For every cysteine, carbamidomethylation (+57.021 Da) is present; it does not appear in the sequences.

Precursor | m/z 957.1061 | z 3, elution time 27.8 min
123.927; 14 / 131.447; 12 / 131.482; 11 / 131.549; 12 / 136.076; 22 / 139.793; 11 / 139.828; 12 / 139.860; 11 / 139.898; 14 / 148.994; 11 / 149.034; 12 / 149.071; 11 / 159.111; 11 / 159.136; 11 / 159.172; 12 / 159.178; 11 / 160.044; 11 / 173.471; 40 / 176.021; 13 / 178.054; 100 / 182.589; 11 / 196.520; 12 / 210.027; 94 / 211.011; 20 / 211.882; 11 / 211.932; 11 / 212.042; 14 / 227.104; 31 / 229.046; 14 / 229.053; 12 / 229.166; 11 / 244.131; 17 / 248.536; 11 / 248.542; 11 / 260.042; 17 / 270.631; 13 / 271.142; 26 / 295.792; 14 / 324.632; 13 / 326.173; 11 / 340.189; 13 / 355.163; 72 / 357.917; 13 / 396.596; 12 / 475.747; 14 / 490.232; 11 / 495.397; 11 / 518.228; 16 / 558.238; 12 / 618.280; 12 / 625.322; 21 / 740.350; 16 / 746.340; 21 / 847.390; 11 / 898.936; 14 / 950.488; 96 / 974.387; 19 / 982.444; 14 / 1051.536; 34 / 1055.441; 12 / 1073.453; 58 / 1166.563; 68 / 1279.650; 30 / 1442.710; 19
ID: AAQMGGPSGGCVPEQYLDTPIDYESVK
Estimated probability: 0.90
Molecular formula: C123H189N31O44S2; Theoretical neutral mass: 2868.2946 Da; Precursor mass error: +0.6 ppm; Bond coverage: 10 of 26; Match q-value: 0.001; Neutral mass: 2868.296 Da; Residues whose order the peaks leave open: A1-Q3, M4-C11, P13-Q15, P20-I21, Y23-K27
Assignments:
123.927; 14 "?" / 131.447; 12 "?" / 131.482; 11 "?" / 131.549; 12 "?" / 136.076; 22 "Y immonium" / 139.793; 11 "?" / 139.828; 12 "?" / 139.860; 11 "?" / 139.898; 14 "?" / 148.994; 11 "?" / 149.034; 12 "?" / 149.071; 11 "?" / 159.111; 11 "?" / 159.136; 11 "?" / 159.172; 12 "?" / 159.178; 11 "?" / 160.044; 11 "?" / 173.471; 40 "?" / 176.021; 13 "?" / 178.054; 100 "?" / 182.589; 11 "?" / 196.520; 12 "?" / 210.027; 94 "?" / 211.011; 20 "?" / 211.882; 11 "?" / 211.932; 11 "?" / 212.042; 14 "?" / 227.104; 31 "?" / 229.046; 14 "?" / 229.053; 12 "?" / 229.166; 11 "?" / 244.131; 17 "?" / 248.536; 11 "?" / 248.542; 11 "?" / 260.042; 17 "?" / 270.631; 13 "?" / 271.142; 26 "b3" / 295.792; 14 "?" / 324.632; 13 "?" / 326.173; 11 "int VPE" / 340.189; 13 "?" / 355.163; 72 "int PEQ" / 357.917; 13 "?" / 396.596; 12 "?" / 475.747; 14 "y8^2+" / 490.232; 11 "?" / 495.397; 11 "?" / 518.228; 16 "int PEQY" / 558.238; 12 "int PSGGCV" / 618.280; 12 "int PIDYE" / 625.322; 21 "y5" / 740.350; 16 "y6" / 746.340; 21 "int PEQYLD" / 847.390; 11 "?" / 898.936; 14 "y15^2+" / 950.488; 96 "y8" / 974.387; 19 "b11" / 982.444; 14 "?" / 1051.536; 34 "y9" / 1055.441; 12 "b12-H2O" / 1073.453; 58 "b12" / 1166.563; 68 "y10" / 1279.650; 30 "y11" / 1442.710; 19 "y12"

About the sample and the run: Organism: Candidatus Kuenenia stuttgartensis. The protease used was trypsin. Fragmentation: HCD; instrument: Orbitrap Fusion.